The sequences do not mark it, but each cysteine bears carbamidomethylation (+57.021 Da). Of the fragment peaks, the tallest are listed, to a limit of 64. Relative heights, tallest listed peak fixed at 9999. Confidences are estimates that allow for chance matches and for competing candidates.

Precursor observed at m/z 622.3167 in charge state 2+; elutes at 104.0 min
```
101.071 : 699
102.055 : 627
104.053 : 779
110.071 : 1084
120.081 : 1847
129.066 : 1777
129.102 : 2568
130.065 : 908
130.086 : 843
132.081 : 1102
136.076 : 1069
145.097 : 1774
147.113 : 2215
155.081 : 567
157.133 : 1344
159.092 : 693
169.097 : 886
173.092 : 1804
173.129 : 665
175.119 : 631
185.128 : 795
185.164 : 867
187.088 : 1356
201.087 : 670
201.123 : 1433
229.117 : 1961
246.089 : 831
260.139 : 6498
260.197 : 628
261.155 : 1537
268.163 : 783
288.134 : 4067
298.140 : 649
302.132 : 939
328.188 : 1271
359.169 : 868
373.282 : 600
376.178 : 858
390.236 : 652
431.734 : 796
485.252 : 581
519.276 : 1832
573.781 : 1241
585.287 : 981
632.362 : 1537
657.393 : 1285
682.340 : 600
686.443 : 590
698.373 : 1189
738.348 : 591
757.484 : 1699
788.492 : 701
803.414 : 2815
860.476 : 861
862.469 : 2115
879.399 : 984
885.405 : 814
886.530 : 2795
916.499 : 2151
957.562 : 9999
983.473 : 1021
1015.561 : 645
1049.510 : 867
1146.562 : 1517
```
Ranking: {"PPGIMMQIDGGK": "80%"}
Annotation:
101.071 Q immonium
104.053 M immonium
129.102 y1-H2O
130.086 y1-NH3
147.113 y1
261.155 y3
376.178 y4
573.781 y11^2+
879.399 y8
983.473 b9
1049.510 y10
1146.562 y11

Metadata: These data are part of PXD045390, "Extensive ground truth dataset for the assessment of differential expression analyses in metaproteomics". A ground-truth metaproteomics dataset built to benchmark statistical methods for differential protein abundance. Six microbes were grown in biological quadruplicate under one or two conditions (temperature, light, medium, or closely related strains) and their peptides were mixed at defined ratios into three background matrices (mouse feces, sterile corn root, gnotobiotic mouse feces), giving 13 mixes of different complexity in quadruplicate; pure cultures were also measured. Cleavage enzyme: trypsin. The instrument was Orbitrap Exploris 480, and the fragmentation method was HCD.